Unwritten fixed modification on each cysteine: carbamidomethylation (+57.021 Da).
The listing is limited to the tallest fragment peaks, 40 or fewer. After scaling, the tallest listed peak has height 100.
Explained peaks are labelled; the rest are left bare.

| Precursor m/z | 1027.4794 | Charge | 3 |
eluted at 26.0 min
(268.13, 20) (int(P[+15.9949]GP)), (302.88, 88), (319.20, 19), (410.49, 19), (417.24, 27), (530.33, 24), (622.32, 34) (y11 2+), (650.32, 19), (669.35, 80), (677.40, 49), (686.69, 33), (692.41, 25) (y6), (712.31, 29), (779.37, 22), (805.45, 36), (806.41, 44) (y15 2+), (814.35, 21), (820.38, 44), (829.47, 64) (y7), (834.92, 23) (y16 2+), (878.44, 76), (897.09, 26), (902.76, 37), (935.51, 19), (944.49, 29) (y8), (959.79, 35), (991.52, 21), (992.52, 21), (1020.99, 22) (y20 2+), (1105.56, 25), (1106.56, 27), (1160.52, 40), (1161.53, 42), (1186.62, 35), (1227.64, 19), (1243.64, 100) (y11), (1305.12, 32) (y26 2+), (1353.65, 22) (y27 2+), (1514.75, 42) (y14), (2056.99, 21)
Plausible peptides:
1. GFP[+15.9949]GPP[+15.9949]GP[+15.9949]DGLPGSMGPP[+15.9949]GTP[+15.9949]SVDHGFLVTR (prob. 25%)
2. GFP[+15.9949]GPP[+15.9949]GPDGLPGSM[+15.9949]GPP[+15.9949]GTP[+15.9949]SVDHGFLVTR (prob. 10%)
The doubt is over which residue is modified.
Observed mass: 3079.416 Da

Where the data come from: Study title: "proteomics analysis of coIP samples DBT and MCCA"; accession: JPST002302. The sample derives from Mus musculus. Proteins were proteolysed with trypsin. How were the spectra acquired? On Q Exactive, using HCD.